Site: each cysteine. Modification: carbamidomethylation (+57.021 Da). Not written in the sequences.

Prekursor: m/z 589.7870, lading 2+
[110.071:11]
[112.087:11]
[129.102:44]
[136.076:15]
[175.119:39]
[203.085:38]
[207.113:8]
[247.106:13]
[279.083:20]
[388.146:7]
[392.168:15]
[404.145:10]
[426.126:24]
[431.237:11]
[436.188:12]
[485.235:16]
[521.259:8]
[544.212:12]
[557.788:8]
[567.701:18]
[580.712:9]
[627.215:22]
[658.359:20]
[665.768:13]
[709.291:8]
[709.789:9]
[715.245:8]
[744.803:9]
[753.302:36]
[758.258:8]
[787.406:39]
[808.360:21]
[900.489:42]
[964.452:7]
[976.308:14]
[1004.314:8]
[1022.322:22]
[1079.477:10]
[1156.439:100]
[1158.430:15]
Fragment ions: R-NH3 immonium (112.087) | y1 (175.119) | b2 (279.083) | b3 (392.168) | y3 (431.237) | ENLQ internal (485.235) | parent-CH4SO++ (557.788) | y5 (658.359) | y6 (787.406) | y7 (900.489)
Candidate peptides:
1. M(ox)MLENLQQR	0.70
2. MM(ox)LENLQQR	0.30
Localization is not certain.
Species: Homo sapiens
Neutral mass: 1177.559 Da

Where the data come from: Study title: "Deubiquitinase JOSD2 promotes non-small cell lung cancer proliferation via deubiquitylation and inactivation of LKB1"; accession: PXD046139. This sample is of Homo sapiens origin. Sample details: material: cell lysate affinity pull-down. Digestion protease: trypsin. Fragmentation: HCD; instrument: Q Exactive Plus.